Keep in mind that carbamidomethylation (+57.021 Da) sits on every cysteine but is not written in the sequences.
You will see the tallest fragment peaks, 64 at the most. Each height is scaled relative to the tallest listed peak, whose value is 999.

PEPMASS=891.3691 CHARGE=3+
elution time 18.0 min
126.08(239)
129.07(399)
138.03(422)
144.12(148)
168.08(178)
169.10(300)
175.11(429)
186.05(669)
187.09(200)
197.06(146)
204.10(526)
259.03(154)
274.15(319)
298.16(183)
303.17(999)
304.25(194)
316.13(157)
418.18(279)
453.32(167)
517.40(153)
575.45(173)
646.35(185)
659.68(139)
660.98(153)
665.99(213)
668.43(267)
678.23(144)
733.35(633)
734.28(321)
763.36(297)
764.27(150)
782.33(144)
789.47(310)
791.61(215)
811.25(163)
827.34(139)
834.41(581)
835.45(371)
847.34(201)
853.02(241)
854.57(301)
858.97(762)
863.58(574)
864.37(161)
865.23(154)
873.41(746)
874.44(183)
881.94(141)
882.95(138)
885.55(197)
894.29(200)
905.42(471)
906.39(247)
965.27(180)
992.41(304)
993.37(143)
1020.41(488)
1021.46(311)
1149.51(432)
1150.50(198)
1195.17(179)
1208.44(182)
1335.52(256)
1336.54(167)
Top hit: GQPRS[Phospho]QEESEEGEEDATSEVDKR, 0.90
Elemental formula: C101H163N32O51P; Theoretical neutral mass: 2671.0883 Da; Explained intensity: 52%; Bond coverage: 14 of 22; From protein: Secretogranin-1 (CHGB, P05060); Order not shown by the fragments: G1-Q2, P3-E8, S9-E10, G12-E13
What each peak is:
* 175.11 = y1
* 303.17 = y2
* 418.18 = y3
* 517.40 = y4
* 259.03 = y4^2
* 646.35 = y5
* 733.35 = y6
* 834.41 = y7
* 905.42 = y8
* 453.32 = y8^2
* 1020.41 = y9
* 1149.51 = y10
* 575.45 = y10^2
* 1335.52 = y12
* 668.43 = y12^2
* 186.05 = b2
* 992.41 = b8
* 1208.44 = b10
* 168.08 = b2-H2O
* 894.29 = b8-H3PO4
* 858.97 = parent-H3PO4^3
* 885.55 = parent-H2O^3
* 835.45 = y7+i
* 906.39 = y8+i
* 993.37 = b8+i
* 1021.46 = y9+i
* 1150.50 = y10+i
* 1336.54 = y12+i

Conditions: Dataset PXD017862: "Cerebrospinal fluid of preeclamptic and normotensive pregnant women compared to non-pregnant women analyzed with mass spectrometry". Species of origin: Homo sapiens. The sample: material: cerebrospinal fluid; clinical group: non-pregnant. Peptides were produced with trypsin as the protease. Recorded with HCD fragmentation (instrument: Orbitrap Fusion Lumos). The fragment scans are low resolution (about ±0.5 m/z).